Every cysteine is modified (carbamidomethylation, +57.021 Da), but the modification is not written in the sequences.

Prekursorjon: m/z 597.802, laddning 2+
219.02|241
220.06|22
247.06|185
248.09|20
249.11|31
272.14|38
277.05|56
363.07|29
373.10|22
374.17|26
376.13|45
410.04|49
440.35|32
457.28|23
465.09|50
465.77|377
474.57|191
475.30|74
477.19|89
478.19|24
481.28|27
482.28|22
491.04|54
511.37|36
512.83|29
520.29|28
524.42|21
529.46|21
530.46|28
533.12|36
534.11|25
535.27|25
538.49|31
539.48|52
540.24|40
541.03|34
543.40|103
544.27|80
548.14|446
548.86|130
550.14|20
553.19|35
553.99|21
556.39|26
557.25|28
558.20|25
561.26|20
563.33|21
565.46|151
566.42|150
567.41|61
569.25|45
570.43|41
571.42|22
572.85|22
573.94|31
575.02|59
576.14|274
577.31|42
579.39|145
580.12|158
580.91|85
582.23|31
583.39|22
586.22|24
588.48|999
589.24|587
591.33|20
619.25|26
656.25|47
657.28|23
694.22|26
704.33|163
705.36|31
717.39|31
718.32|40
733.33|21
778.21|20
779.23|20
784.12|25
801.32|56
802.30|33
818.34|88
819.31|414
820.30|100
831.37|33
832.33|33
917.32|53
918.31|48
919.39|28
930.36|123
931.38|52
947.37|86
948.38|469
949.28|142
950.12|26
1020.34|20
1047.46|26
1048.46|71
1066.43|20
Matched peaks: 363.07 = y3 +SEK, 477.19 = y4 +N, 576.14 = y5 +V, 704.33 = y6 +K, 819.31 = y7 +N[Deamidated], 948.38 = y8 +E, 474.57 = y8²⁺, 548.14 = y9²⁺ +F, 247.06 = b2 +VF, 376.13 = b3 +E, 491.04 = b4 +N[Deamidated], 619.25 = b5 +K, 718.32 = b6 +V, 832.33 = b7 +N, 919.39 = b8 +S, 1048.46 = b9 +E, 801.32 = y7-H2O, 930.36 = y8-H2O, 465.77 = y8-H2O²⁺, 219.02 = a2, 588.48 = parent-H2O²⁺, 478.19 = y4 isotope, 577.31 = y5 isotope, 705.36 = y6 isotope, 820.30 = y7 isotope, 949.28 = y8 isotope
Shortlist:
- VFEN[Deamidated]KVNSEK [99%]
Formula: C52H83N13O19
Theoretical neutral mass: 1193.5928 Da
Bond coverage: 9 of 9
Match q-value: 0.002
Residues whose order the peaks leave open: none

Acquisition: Recorded for this sample: run type: standard; material: synthetic tryptic peptide pool. The instrument was Orbitrap Fusion ETD, and the fragmentation method was CID. Expect fragment mass errors of up to 0.5 m/z. These are synthetic peptides, not a digest.